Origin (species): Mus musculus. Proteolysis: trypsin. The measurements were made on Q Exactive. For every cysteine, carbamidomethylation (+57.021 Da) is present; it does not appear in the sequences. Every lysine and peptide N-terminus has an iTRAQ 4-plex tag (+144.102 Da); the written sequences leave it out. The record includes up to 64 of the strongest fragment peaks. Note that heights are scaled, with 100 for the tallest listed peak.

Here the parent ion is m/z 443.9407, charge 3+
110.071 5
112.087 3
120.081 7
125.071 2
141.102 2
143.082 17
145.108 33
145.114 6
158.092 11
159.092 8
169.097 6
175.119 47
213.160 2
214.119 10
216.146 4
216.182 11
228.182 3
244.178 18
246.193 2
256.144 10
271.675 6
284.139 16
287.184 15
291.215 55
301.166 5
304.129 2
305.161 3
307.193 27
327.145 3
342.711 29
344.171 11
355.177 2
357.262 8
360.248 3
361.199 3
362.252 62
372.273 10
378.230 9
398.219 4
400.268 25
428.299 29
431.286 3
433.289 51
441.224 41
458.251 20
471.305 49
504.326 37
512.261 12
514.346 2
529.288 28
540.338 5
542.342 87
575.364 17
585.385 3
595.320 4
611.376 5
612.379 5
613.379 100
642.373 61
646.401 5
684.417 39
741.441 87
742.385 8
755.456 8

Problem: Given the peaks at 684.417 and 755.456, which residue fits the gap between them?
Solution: The gap amounts to 71.039; the matching residue is alanine (A) at residue mass 71.037.

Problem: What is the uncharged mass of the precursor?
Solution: The calculation (m/z − 1.00728) × 3 returns 1328.800 Da.

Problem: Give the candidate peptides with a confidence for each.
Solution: AAIAAAAAAAAAK (near certain, 99%)

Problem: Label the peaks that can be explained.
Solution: 143.082 -> int(AA); 145.108 -> cleaved tag; 214.119 -> int(AAA); 216.146 -> b1; 287.184 -> b2; 291.215 -> y1; 362.252 -> y2; 372.273 -> a3; 400.268 -> b3; 433.289 -> y3; 471.305 -> b4; 504.326 -> y4; 514.346 -> a5; 542.342 -> b5; 575.364 -> y5; 585.385 -> a6; 613.379 -> b6; 646.401 -> y6; 684.417 -> b7; 755.456 -> b8

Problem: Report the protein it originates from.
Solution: Large ribosomal subunit protein eL14 (Rpl14, Q9CR57), residues 148 to 160.

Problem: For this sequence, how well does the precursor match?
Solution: With a calculated m/z of 443.9413, the error comes to -1.3 ppm.

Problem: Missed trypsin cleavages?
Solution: No missed cleavages.